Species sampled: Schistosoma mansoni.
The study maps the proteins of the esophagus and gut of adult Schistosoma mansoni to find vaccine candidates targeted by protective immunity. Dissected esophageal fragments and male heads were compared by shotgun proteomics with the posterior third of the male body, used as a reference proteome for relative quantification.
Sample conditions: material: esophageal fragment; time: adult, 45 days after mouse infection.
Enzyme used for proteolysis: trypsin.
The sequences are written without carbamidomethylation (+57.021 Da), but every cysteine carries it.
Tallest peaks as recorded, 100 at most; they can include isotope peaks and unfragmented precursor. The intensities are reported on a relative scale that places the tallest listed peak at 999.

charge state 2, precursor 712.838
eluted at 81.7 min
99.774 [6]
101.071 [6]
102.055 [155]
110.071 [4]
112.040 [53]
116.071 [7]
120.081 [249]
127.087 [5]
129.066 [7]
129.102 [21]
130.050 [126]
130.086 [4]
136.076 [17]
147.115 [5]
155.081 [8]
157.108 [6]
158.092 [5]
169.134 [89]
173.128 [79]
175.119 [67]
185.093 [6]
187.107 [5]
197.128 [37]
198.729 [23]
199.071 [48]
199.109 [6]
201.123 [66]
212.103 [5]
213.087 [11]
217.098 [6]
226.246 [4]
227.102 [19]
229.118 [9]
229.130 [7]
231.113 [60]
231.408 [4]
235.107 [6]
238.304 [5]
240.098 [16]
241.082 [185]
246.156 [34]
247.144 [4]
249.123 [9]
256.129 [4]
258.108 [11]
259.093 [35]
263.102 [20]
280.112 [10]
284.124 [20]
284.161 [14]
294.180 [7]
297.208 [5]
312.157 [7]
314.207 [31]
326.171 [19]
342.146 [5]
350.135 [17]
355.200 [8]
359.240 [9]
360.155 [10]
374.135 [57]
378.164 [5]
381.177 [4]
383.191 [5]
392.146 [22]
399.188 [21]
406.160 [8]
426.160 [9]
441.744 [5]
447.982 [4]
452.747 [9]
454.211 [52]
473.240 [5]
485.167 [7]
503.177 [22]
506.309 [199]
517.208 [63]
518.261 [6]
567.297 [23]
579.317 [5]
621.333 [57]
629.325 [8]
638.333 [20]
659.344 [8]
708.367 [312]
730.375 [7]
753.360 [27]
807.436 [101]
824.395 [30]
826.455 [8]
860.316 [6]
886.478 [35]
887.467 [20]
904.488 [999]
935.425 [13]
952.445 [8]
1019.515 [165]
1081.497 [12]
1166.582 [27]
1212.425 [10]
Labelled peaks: 102.055 a1, 120.081 F immonium, 130.050 b1, 157.108 y1-H2O, 158.092 y1-NH3, 169.134 internal-PV-CO, 175.119 y1, 185.093 internal-DP-CO, 187.107 internal-VS, 197.128 internal-PV, 213.087 internal-DP, 229.130 y2-NH3, 235.107 internal-FD-CO, 241.082 b2-H2O, 246.156 y2, 259.093 b2, 263.102 internal-FD, 284.161 internal-PVS, 312.157 internal-DPV, 350.135 internal-SDF, 359.240 y3, 360.155 internal-FDP, 374.135 internal-EFD-H2O, 378.164 a3, 392.146 internal-EFD, 399.188 internal-DPVS, 406.160 b3, 452.747 y8^2, 503.177 b4-H2O, 506.309 y4, 621.333 y5, 659.344 internal-PVSDFL, 708.367 y6, 807.436 y7, 886.478 y8-H2O, 887.467 y8-NH3, 904.488 y8, 1019.515 y9, 1166.582 y10
Assignment: [Acetyl]-SEFDPVSDFLAR
P(correct): 99%
Modifications: acetylation on the N-terminus
Explained intensity: 77%
Bond coverage: 11 of 11
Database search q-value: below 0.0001
Precursor neutral mass: 1423.661 Da
Further peaks fit a co-eluting peptide: SILLGPEVFVEQADALCFK (3+, m/z 712.70): 201.123 b2, 294.180 y2, 314.207 b3, 454.211 y3, 567.297 y4, 638.333 y5, 753.360 y6, 824.395 y7, 1081.497 y9